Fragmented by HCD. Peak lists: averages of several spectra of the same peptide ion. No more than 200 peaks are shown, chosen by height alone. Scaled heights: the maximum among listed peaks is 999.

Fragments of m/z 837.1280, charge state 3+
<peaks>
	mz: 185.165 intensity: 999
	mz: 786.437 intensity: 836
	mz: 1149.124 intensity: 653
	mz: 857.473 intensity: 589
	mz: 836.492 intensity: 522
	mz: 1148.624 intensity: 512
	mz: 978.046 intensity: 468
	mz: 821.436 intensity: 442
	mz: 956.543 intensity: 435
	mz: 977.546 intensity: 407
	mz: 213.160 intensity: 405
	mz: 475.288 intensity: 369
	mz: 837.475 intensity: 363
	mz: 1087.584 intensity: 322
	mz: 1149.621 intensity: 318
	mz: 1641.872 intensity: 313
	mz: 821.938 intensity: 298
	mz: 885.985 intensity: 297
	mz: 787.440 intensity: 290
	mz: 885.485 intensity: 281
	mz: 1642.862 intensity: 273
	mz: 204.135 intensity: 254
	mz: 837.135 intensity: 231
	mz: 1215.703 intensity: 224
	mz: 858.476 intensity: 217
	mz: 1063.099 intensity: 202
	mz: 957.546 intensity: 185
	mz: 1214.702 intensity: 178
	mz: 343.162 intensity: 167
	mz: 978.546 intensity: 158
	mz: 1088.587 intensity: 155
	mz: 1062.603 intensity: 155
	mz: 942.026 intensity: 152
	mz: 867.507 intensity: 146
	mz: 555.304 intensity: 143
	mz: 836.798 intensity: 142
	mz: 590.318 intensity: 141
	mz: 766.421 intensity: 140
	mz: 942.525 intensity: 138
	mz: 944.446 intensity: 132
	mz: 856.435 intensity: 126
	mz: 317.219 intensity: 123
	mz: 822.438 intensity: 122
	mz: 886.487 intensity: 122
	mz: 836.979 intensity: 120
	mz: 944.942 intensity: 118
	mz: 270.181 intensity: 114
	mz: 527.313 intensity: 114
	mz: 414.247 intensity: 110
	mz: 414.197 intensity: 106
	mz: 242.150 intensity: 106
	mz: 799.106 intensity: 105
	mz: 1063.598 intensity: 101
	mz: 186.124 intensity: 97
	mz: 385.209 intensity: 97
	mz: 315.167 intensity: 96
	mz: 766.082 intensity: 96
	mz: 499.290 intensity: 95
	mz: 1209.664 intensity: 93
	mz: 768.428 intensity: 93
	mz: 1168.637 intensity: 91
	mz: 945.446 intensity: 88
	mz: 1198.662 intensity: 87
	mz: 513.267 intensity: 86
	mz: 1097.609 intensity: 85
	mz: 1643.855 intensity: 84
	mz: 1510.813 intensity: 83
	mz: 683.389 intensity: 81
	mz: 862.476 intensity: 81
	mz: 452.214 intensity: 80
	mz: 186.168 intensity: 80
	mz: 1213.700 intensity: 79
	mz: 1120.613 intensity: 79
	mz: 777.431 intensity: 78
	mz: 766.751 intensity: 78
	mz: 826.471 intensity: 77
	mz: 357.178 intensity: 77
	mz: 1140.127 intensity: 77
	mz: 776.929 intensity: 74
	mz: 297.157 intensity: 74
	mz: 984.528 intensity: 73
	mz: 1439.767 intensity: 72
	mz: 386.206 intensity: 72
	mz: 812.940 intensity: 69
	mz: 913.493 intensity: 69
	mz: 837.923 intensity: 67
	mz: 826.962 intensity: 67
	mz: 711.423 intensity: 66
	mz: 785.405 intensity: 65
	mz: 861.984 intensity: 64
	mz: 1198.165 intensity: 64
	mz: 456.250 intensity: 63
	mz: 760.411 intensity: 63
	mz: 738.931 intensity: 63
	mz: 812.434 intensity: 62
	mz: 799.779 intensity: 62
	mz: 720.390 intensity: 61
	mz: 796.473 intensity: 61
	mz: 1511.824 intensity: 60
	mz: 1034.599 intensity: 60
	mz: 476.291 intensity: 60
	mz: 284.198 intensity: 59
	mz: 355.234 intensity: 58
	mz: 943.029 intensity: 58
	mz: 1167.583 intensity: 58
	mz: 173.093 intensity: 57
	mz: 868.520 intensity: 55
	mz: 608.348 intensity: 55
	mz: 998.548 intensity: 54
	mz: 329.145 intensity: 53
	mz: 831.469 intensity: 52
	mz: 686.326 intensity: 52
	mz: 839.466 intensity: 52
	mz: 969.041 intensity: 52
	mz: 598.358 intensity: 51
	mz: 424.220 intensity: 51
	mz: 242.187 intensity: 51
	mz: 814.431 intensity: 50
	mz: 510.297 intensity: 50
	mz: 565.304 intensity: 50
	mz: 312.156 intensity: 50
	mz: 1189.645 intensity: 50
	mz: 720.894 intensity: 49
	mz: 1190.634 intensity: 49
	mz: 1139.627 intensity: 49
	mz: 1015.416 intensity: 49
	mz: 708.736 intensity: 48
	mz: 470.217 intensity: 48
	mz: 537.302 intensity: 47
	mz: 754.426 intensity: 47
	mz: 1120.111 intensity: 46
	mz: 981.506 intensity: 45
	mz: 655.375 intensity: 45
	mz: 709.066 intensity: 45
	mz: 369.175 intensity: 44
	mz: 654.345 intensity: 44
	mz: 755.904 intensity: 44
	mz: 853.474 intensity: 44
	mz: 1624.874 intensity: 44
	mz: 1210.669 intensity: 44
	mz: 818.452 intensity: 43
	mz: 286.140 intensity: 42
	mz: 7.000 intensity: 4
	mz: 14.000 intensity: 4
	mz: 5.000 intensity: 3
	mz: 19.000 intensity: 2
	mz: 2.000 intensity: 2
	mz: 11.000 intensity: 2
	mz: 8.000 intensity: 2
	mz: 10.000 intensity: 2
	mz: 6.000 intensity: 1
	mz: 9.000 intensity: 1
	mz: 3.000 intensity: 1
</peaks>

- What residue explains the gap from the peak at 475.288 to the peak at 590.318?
  The interval measures 115.030 and matches aspartate (D), residue mass 115.027.

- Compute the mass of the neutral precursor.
  From (m/z − 1.00728) × 3 we get 2508.362 Da.

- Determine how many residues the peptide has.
  25 residues in total.

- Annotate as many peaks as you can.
  185.165	a2
786.437	y8
857.473	y9
956.543	y10
213.160	b2
475.288	y5
837.475	p^3+ iso1
1087.584	y11
787.440	y8 iso1
204.135	y2
837.135	p^3+
858.476	y9 iso1
957.546	y10 iso1
343.162	int. GDGI
1088.587	y11 iso1
590.318	y6
766.421	y23^3+
317.219	y3
270.181	b3
242.150	int. GIA
186.124	y2-H2O
385.209	b4
768.428	y8-H2O
862.476	b17^2+
186.168	a2 iso1
1120.613	y22^2+
777.431	b15^2+
766.751	y23^3+ iso1
357.178	int. DGIA
826.962	b16^2+
476.291	y5 iso1
355.234	int. GIAI
608.348	y12^2+
329.145	int. VGDG
839.466	y9-H2O
969.041	y19-H2O^2+
424.220	b5-H2O
242.187	a3
312.156	int. PVD
1189.645	y24-H2O^2+
537.302	b6-H2O
369.175	int. PVDG
853.474	b17-H2O^2+
818.452	b16-NH3^2+
286.140	int. DGI

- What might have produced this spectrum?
  IVGDGIAIK[+58.0055]PTGNKMVAPVDGTIGK
Posterior probability: 0.99
Alternative assignments: none close